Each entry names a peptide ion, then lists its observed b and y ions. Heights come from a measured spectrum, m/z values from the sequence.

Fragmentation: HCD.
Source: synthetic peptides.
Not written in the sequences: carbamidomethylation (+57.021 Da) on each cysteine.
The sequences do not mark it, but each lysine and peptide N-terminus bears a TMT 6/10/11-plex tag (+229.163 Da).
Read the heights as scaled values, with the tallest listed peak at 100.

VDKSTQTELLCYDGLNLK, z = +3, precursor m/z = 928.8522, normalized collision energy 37
(329.24 5) b1
(376.28 39) y1
(401.27 3) b3^2
(444.27 16) b2
(444.78 4) b4^2
(489.36 20) y2
(495.31 5) b5^2
(559.33 16) b6^2
(603.40 25) y3
(609.86 19) b7^2
(674.38 100) b8^2
(716.49 5) y4
(730.92 53) b9^2
(773.51 32) y5
(787.46 23) b10^2
(801.52 2) b3
(867.48 6) b11^2
(888.54 15) y6
(989.60 2) b5
(1006.52 4) b13^2
(1035.03 2) b14^2
(1051.60 10) y7
(1117.66 2) b6
(1211.63 10) y8
(1218.71 1) b7
(1324.71 4) y9
(1347.75 3) b8
(1437.80 1) y10
(1460.84 2) b9

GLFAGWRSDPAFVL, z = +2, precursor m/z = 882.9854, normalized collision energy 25
(546.33 7) y5
(610.32 100) b9^2
(767.90 21) b12^2
(817.44 36) b13^2
(1219.64 7) b9

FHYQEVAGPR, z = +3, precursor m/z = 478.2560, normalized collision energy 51
(175.12 20) y1
(257.65 6) b2^2
(272.17 6) y2
(329.19 11) y3
(377.24 100) b1
(400.23 19) y4
(403.21 1) b4^2
(499.30 10) y5
(514.30 46) b2
(628.34 5) y6
(677.36 4) b3
(756.40 2) y7

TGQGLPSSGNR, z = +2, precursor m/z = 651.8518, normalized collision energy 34
(175.12 27) y1
(289.16 2) y2
(331.22 26) b1
(346.18 4) y3
(388.24 10) b2
(433.22 5) y4
(516.30 18) b3
(520.25 5) y5
(573.32 30) b4
(617.30 46) y6
(686.40 100) b5
(730.38 5) y7
(787.41 19) y8
(870.49 10) b7
(915.46 7) y9
(957.52 7) b8
(972.49 29) y10
(1014.54 5) b9
(1128.58 15) b10

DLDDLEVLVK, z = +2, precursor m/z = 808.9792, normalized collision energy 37
(345.20 52) b1
(376.28 75) y1
(458.28 14) b2
(475.34 37) y2
(573.31 55) b3
(588.43 44) y3
(687.50 24) y4
(688.34 100) b4
(801.42 30) b5
(816.54 14) y5
(929.62 28) y6
(930.46 90) b6
(1029.53 60) b7
(1044.65 19) y7
(1142.61 38) b8
(1159.68 9) y8
(1241.68 17) b9
(1272.76 8) y9

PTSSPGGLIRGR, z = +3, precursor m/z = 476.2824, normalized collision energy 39
(175.12 100) y1
(232.14 26) y2
(251.17 6) y4^2
(336.22 10) y6^2
(364.73 3) y7^2
(388.24 7) y3
(413.26 43) y8^2
(428.27 23) b2
(456.77 14) y9^2
(500.29 13) y10^2
(501.33 9) y4
(515.30 46) b3
(550.81 14) y11^2
(602.33 76) b4
(626.86 27) b11^2
(671.43 4) y6
(728.45 9) y7
(756.41 9) b6
(813.43 23) b7
(825.51 20) y8
(912.54 4) y9
(926.51 7) b8
(999.57 4) y10
(1100.62 6) y11

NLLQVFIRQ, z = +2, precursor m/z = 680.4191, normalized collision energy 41
(147.08 8) y1
(303.18 10) y2
(344.21 53) b1
(416.26 7) y3
(457.30 54) b2
(563.33 10) y4
(570.38 56) b3
(607.38 12) b8^2
(662.40 15) y5
(698.44 100) b4
(790.46 13) y6
(797.51 52) b5
(903.54 18) y7
(944.58 22) b6
(1016.63 13) y8
(1057.66 8) b7

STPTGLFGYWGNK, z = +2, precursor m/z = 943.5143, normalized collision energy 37
(317.20 84) b1
(376.28 54) y1
(418.25 100) b2
(490.32 28) y2
(547.34 84) y3
(616.35 18) b4
(673.37 42) b5
(733.42 66) y4
(734.89 2) y11^2
(786.46 39) b6
(896.48 19) y5
(933.52 20) b7
(953.50 44) y6
(990.55 24) b8
(1100.57 32) y7
(1153.61 19) b9
(1213.66 6) y8
(1270.68 12) y9
(1339.69 5) b10
(1371.73 5) y10
(1396.71 3) b11
(1468.78 24) y11
(1510.75 3) b12
(1569.83 4) y12

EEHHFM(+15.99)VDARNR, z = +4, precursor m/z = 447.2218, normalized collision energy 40
(175.12 14) y1
(223.14 1) y3^2
(258.65 100) y4^2
(289.16 12) y2
(313.16 3) b3^2
(316.17 2) y5^2
(359.21 26) b1
(365.70 4) y6^2
(381.69 15) b4^2
(455.22 5) b5^2
(488.26 51) b2
(516.30 3) y4
(528.74 2) b6^2
(625.31 53) b3
(631.33 2) y5
(762.37 3) b4

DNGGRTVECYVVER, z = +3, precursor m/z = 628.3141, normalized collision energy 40
(175.12 100) y1
(304.16 6) y2
(345.20 14) b1
(365.20 8) b5^2
(403.23 9) y3
(415.72 4) b6^2
(459.24 5) b2
(502.30 11) y4
(516.26 5) b3
(529.78 20) b8^2
(573.28 16) b4
(609.79 28) b9^2
(665.36 14) y5
(691.32 29) b10^2
(740.86 18) b11^2
(769.87 23) y13^2
(790.39 5) b12^2
(825.39 20) y6
(854.91 6) b13^2
(954.43 23) y7
(1053.50 13) y8
(1154.55 11) y9

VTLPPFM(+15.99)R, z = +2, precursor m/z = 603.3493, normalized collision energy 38
(175.12 34) y1
(329.24 34) b1
(430.29 36) b2
(543.37 100) b3
(566.28 1) y4
(640.42 6) b4
(663.33 6) y5
(776.41 1) y6
(877.46 3) y7
(884.54 9) b6